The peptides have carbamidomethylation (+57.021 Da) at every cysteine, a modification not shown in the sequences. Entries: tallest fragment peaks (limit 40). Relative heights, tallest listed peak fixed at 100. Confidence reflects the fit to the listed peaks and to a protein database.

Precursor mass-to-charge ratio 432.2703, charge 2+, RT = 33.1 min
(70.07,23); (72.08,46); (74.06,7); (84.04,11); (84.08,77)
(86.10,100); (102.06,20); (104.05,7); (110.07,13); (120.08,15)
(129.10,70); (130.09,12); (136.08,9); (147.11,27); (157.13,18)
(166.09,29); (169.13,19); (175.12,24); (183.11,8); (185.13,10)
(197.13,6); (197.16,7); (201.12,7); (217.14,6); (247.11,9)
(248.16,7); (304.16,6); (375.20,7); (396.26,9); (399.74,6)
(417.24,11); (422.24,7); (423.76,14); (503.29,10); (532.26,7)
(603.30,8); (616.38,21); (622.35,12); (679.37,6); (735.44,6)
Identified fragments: immonium L/I = 86.10; immonium K-17 = 84.08; y1-18 = 129.10; y1 = 147.11; b5 = 616.38; immonium F = 120.08; parent-17^2+ = 423.76; y1-17 = 130.09; y5 = 622.35; b4 = 503.29; immonium T = 74.06; internal-LFN = 375.20; y2 = 248.16
Likeliest peptide: KLFNLTK [confident, 99%]
PTMs: none
Calculated mass: 862.5276 Da
Explained intensity: 53%
Bonds covered: 4 of 6
From protein: 40S ribosomal protein S6 (100118087, A0A7M7G153)
Protein positions: 143-149
Protein's organism: Nasonia vitripennis
Residues the ladder does not order: K1-L2, F3-N4

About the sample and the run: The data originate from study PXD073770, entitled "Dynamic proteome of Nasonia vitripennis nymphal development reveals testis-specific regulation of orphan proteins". The biological source of the sample is Nasonia vitripennis. Protein cleavage by trypsin. Data acquired on Q Exactive HF.